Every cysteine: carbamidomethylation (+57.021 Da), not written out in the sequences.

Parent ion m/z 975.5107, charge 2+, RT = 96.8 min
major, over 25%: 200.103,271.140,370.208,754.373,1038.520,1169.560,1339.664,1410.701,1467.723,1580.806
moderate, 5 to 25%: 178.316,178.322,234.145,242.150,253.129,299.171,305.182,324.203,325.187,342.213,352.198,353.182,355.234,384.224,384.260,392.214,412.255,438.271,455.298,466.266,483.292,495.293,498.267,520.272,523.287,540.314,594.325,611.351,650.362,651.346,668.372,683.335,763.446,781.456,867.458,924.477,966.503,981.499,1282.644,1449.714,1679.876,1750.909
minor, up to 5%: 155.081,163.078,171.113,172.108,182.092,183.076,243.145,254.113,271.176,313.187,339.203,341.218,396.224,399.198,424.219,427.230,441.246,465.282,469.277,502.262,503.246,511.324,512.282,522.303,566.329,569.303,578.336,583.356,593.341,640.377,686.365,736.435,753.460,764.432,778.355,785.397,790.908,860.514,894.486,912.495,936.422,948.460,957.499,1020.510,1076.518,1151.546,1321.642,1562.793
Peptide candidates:
  QAAVLGAGIMGGGIAYQSASK	0.99
PTMs: none
Molecular formula: C84H140N24O27S
Calculated mass: 1949.0040 Da
Matched intensity: 86%
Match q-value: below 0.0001
Assignments:
- 171.11: int. AV
- 172.11: a2
- 182.09: b2-H2O
- 183.08: b2-NH3
- 200.10: b2
- 234.15: y2
- 242.15: int. AAV
- 243.15: a3
- 253.13: b3-H2O
- 254.11: b3-NH3
- 271.14: b3
- 299.17: int. LGAG
- 305.18: y3
- 341.22: int. AVLG
- 342.21: a4
- 352.20: b4-H2O
- 353.18: b4-NH3
- 355.23: int. AAVL
- 370.21: b4
- 392.21: y4
- 455.30: a5
- 465.28: b5-H2O
- 466.27: b5-NH3
- 483.29: b5
- 502.26: y5-H2O
- 503.25: y5-NH3
- 520.27: y5
- 522.30: b6-H2O
- 523.29: b6-NH3
- 540.31: b6
- 583.36: a7
- 593.34: b7-H2O
- 594.33: b7-NH3
- 611.35: b7
- 640.38: a8
- 650.36: b8-H2O
- 651.35: b8-NH3
- 668.37: b8
- 683.34: y6
- 753.46: a9
- 754.37: y7
- 763.45: b9-H2O
- 764.43: b9-NH3
- 781.46: b9
- 790.91: y17^2+
- 867.46: y8
- 894.49: b10-H2O
- 912.50: b10
- 924.48: y9
- 966.50: p-H2O^2+
- 981.50: y10
- 1020.51: y11-H2O
- 1038.52: y11
- 1151.55: y12-H2O
- 1169.56: y12
- 1282.64: y13
- 1339.66: y14
- 1410.70: y15
- 1449.71: y16-H2O
- 1467.72: y16
- 1562.79: y17-H2O
- 1580.81: y17
- 1679.88: y18
- 1750.91: y19

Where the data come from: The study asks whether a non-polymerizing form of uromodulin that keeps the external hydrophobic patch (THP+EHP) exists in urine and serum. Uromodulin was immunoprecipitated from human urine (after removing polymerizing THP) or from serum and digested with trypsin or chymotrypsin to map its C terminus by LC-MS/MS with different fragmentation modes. Sample details: organism: Homo sapiens; method: Orbitrap Fusion Lumos, trypsin digest, EThcD. Proteins were proteolysed with trypsin. The spectra were recorded with HCD fragmentation.